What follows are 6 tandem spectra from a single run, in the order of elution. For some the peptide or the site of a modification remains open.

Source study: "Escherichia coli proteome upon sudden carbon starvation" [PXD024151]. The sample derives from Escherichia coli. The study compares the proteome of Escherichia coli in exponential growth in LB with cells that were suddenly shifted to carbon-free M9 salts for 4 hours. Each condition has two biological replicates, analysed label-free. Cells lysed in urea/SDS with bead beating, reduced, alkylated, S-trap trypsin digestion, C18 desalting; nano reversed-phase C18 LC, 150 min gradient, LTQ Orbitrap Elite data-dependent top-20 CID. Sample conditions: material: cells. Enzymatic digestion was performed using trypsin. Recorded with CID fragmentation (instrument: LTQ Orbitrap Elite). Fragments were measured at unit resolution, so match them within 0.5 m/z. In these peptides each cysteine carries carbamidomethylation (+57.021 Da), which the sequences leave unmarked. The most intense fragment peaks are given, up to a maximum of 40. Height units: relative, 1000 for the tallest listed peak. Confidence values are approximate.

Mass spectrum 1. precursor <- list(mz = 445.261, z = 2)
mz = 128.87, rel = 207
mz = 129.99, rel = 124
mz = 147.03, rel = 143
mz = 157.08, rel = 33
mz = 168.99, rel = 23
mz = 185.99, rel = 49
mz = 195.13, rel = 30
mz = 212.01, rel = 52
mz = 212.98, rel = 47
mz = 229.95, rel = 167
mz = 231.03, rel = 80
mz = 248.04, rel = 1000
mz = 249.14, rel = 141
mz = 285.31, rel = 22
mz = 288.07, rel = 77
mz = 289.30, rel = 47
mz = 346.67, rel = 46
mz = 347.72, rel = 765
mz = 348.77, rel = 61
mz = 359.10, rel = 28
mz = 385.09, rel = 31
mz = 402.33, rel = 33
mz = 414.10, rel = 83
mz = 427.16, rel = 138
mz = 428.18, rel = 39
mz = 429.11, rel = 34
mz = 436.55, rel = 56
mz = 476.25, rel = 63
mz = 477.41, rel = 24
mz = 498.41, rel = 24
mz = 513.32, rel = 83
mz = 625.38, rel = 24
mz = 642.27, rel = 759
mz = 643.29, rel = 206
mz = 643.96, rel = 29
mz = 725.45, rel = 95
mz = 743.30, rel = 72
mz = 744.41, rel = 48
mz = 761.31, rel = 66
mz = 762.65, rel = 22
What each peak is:
- y1, 147.03
- y2, 248.04
- y3-H2O, 359.10
- b3, 414.10
- y4, 476.25
- y4 isotope, 477.41
- b4, 513.32
- b5, 642.27
- b5 isotope, 643.29
- b6-H2O, 725.45
- b6, 743.30
Interpretation: RKEVETK - 0.99
Protein match: Co-chaperonin GroES (groES, P0A6G1)
Protein positions: 14-20

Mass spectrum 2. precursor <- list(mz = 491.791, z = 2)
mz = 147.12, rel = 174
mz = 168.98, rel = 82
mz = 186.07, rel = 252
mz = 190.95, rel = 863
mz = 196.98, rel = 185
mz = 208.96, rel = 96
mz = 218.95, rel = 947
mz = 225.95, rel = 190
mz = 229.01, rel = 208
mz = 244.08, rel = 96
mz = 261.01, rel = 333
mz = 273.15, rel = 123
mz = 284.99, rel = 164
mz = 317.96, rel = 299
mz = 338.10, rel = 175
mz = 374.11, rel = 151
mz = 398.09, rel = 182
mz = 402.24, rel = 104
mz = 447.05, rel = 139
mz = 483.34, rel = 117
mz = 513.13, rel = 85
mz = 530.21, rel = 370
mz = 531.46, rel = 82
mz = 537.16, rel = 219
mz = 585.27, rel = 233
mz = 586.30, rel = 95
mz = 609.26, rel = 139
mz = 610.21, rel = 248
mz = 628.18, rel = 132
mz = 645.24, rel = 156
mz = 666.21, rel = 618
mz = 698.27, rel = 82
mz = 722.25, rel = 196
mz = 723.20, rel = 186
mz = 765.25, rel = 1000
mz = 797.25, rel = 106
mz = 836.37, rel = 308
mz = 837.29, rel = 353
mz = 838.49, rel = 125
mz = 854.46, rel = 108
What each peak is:
- y1, 147.12
- a2, 196.98
- y2, 261.01
- b3, 338.10
- y3, 374.11
- y4, 530.21
- b5, 609.26
- y5-NH3, 628.18
- y5, 645.24
- b6, 722.25
- b7, 836.37
Interpretation: (-17.03)-QILDRLNK - 0.99
Protein match: Large ribosomal subunit assembly factor BipA (bipA, P0A3B3)
Protein positions: 330-337

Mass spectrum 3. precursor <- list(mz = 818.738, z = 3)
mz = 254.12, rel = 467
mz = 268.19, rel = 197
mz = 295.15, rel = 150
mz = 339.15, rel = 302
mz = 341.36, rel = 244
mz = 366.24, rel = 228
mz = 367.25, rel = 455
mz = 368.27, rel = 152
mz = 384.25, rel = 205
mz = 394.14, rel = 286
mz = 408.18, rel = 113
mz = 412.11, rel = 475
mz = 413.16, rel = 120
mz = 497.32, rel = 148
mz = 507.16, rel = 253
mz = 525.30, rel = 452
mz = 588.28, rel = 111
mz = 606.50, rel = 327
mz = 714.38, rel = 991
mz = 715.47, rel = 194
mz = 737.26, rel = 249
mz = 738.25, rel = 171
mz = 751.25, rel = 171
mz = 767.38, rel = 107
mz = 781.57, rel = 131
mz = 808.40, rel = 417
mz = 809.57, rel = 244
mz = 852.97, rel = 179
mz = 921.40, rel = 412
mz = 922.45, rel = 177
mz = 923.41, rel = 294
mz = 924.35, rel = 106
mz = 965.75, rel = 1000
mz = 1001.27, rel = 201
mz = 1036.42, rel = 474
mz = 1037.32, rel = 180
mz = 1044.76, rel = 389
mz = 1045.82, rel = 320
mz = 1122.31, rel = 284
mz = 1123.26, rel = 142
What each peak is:
- b3, 268.19
- b4, 367.25
- b4 isotope, 368.27
- a6, 497.32
- b6-H2O, 507.16
- b6, 525.30
- y5-H2O, 588.28
- y5, 606.50
- y6, 737.26
- b8, 751.25
- b16 2+, 767.38
- y7, 808.40
- y7 isotope, 809.57
- y8, 921.40
- y8 isotope, 922.45
- y18 2+, 965.75
- y19 2+, 1001.27
- y9 or b11, 1036.42
- y20 2+, 1044.76
Interpretation: IPGVSAPENNGTGSHDLAMNFGIR - 0.99
Protein match: Fe(3+) dicitrate transport protein FecA (fecA, P13036)
Protein positions: 160-183

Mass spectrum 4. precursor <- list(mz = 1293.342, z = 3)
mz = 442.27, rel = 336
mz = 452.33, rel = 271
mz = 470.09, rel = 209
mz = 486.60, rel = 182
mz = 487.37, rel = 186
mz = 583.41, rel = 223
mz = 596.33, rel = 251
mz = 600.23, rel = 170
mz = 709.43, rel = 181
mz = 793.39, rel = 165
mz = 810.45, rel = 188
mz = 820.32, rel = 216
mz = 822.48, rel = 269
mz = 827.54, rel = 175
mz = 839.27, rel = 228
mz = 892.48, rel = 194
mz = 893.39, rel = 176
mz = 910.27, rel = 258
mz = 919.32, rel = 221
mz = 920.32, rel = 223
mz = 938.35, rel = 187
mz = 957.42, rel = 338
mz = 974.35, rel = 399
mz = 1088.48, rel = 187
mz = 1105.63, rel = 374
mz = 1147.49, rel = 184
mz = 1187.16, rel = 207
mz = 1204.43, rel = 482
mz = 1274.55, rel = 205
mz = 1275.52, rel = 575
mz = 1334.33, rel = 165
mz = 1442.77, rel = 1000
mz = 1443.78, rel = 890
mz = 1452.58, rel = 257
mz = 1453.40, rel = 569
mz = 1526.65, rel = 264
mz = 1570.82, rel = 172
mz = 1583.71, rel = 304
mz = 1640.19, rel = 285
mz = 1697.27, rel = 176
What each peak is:
- b5-NH3, 470.09
- b6, 600.23
- b8-NH3, 810.45
- b8 or y25 3+, 827.54
- b9-NH3, 957.42
- b9, 974.35
- y13, 1274.55
- y15, 1442.77
- y15 isotope, 1443.78
- y29 2+, 1452.58
- y30 2+, 1526.65
- y16, 1570.82
- y31 2+, 1583.71
- y32 2+, 1640.19
Interpretation: SGDNIILNM(+15.99)PNNVTFDSSSATLKPAGANTLTGVAMVLK - 0.60

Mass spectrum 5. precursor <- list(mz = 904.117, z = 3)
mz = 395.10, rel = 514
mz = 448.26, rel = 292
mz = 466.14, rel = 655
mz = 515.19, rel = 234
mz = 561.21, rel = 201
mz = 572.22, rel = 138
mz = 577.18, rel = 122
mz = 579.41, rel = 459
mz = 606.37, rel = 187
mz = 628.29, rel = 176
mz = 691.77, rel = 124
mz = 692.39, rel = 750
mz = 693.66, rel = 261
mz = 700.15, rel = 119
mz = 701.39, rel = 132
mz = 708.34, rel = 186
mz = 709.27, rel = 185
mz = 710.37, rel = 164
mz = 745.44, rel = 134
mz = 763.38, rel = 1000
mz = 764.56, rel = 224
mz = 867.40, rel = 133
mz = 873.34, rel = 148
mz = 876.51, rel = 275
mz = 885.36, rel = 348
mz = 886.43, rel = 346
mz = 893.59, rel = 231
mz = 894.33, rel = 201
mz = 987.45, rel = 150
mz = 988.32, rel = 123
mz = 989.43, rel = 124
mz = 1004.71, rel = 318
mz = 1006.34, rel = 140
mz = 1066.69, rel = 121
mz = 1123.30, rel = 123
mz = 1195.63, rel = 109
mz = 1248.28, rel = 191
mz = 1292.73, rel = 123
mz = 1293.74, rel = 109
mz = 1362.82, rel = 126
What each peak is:
- y3, 395.10
- y4-H2O, 448.26
- y4, 466.14
- y5-H2O, 561.21
- b5-H2O, 577.18
- y5, 579.41
- y6, 692.39
- y7-H2O, 745.44
- y7, 763.38
- y7 isotope, 764.56
- y8, 876.51
- y16-H2O 2+, 893.59
- y9-NH3, 987.45
- b9-NH3, 989.43
- y9, 1004.71
- b9, 1006.34
- b19 2+, 1066.69
- b20 2+, 1123.30
Interpretation: SDNDYAQLVKDVNDEQLALIATM(+15.99)K - 0.90
Protein match: Xaa-Pro dipeptidase (pepQ, Q8X8I1)
Protein positions: 266-289

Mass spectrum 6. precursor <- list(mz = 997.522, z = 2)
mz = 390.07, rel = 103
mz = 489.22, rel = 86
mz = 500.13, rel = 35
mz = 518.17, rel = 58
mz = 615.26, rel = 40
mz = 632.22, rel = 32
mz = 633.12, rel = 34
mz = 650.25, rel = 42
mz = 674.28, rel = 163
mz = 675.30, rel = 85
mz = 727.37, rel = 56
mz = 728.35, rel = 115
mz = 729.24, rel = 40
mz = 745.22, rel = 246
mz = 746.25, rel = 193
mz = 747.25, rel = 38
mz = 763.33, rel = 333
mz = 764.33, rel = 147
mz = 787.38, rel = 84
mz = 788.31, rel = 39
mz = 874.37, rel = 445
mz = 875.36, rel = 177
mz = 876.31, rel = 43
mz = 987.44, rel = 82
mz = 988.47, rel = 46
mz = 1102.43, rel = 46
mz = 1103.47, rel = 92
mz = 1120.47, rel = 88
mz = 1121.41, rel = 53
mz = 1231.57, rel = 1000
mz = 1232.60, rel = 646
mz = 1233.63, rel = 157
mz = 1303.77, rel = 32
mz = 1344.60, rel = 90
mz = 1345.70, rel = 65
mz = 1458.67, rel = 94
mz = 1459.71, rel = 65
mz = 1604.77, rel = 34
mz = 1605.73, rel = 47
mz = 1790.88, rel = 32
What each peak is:
- y4, 390.07
- y5, 489.22
- b5-H2O, 518.17
- b6-H2O, 632.22
- b6-NH3, 633.12
- b6, 650.25
- y7, 674.28
- y7 isotope, 675.30
- b7-H2O, 745.22
- b7, 763.33
- b7 isotope, 764.33
- y8, 787.38
- y8 isotope, 788.31
- y9, 874.37
- y9 isotope, 875.36
- y10, 987.44
- b10-H2O, 1102.43
- b10-NH3, 1103.47
- b10, 1120.47
- b10 isotope, 1121.41
- y12, 1231.57
- y12 isotope, 1232.60
- y13, 1344.60
- y13 isotope, 1345.70
- y14, 1458.67
- y14 isotope, 1459.71
- b15, 1604.77
- y15, 1605.73
- b17, 1790.88
Interpretation: DTATFNLPFISLGQVGEGK - 0.99
Protein match: Putative lipoprotein AcfD homolog (yghJ, P0CK95)
Protein positions: 542-560